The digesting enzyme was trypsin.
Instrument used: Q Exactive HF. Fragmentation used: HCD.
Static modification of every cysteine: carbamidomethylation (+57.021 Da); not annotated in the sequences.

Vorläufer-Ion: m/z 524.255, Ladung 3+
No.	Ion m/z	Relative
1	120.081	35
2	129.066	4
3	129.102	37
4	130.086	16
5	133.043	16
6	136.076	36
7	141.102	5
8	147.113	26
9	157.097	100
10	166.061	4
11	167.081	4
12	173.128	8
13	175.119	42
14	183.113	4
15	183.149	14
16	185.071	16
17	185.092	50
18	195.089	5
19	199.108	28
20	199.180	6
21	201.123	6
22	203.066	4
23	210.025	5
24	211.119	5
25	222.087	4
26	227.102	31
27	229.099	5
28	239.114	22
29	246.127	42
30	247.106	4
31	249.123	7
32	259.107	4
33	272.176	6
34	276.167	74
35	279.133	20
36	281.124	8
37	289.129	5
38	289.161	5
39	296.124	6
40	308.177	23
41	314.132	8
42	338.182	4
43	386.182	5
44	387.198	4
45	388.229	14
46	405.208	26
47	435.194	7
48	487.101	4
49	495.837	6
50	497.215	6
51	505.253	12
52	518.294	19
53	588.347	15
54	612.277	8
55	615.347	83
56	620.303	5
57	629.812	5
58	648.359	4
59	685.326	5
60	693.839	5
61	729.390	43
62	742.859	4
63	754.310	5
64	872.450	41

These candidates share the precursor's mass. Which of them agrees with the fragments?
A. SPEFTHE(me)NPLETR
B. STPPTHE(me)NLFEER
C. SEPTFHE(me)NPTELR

SPEFTHE(me)NPLETR, listed as A.

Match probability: 90%
Fragment annotation: 120.08 is immonium F | 157.10 is a(2) | 167.08 is b(2)-H2O | 175.12 is y(1) | 185.09 is b(2) | 199.11 is PE-CO internal | 211.12 is TH-CO internal | 227.10 is PE internal | 239.11 is TH internal | 249.12 is FT internal | 276.17 is y(2) | 281.12 is HE(me) internal | 296.12 is b(3)-H2O | 308.18 is y(5)^2 | 314.13 is b(3) | 386.18 is FTH internal | 387.20 is y(3)-H2O | 405.21 is y(3) | 505.25 is y(8)^2 | 518.29 is y(4) | 612.28 is PEFTH internal | 615.35 is y(5) | 620.30 is y(10)-H2O^2 | 685.33 is y(11)-NH3^2 | 693.84 is y(11)^2 | 729.39 is y(6) | 872.45 is y(7)